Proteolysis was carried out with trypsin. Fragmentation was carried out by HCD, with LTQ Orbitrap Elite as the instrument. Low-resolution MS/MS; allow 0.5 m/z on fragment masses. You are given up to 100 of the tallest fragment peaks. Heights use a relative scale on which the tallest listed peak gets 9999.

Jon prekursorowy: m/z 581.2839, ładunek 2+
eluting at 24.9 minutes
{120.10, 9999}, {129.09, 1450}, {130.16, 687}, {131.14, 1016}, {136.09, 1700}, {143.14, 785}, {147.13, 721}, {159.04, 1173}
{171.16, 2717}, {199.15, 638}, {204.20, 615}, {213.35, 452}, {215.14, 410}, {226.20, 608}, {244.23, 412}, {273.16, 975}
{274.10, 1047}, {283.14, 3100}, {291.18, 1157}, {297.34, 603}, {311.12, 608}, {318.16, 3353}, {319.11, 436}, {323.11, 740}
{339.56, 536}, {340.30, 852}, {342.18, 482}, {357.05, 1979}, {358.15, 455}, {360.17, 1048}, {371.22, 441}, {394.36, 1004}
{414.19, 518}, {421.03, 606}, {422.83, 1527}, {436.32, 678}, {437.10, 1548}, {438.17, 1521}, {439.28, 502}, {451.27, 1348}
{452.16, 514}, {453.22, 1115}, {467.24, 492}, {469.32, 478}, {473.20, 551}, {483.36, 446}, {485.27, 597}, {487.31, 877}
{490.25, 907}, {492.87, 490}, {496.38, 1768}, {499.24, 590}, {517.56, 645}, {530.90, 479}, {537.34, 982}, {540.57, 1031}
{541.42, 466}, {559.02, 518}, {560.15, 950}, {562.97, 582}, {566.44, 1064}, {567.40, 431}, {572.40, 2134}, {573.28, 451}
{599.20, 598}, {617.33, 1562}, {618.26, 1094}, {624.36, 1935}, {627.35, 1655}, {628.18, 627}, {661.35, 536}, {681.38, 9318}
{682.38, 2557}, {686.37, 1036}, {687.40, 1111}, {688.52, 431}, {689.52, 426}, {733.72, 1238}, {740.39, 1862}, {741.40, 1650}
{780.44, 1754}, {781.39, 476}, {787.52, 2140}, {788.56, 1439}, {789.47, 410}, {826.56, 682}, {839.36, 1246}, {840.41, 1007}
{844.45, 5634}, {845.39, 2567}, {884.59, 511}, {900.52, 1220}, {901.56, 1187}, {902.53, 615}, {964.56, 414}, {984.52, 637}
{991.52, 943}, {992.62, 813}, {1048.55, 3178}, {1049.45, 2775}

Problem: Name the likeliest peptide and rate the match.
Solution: LGFYGSVM(ox)SGK
Reliability: 0.99

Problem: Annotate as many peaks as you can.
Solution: 120.10 [imm(F)]; 129.09 [y_1-H2O]; 136.09 [imm(Y)]; 143.14 [a_2]; 147.13 [y_1]; 171.16 [b_2]; 204.20 [y_2]; 273.16 [y_3-H2O]; 291.18 [y_3]; 318.16 [b_3]; 422.83 [y_8++]; 453.22 [a_4]; 496.38 [y_9++]; 537.34 [y_5]; 572.40 [parent-H2O++]; 624.36 [y_6]; 681.38 [y_7]; 682.38 [y_7 isotope]; 844.45 [y_8]; 845.39 [y_8 isotope]; 991.52 [y_9]; 1048.55 [y_10]

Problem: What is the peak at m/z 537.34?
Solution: m/z 537.34 is identified as y_5, representing the last 5 residues (VMSGK), charge 1+.

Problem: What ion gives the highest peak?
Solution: mz=120.10; ion=imm(F); description=the immonium ion of phenylalanine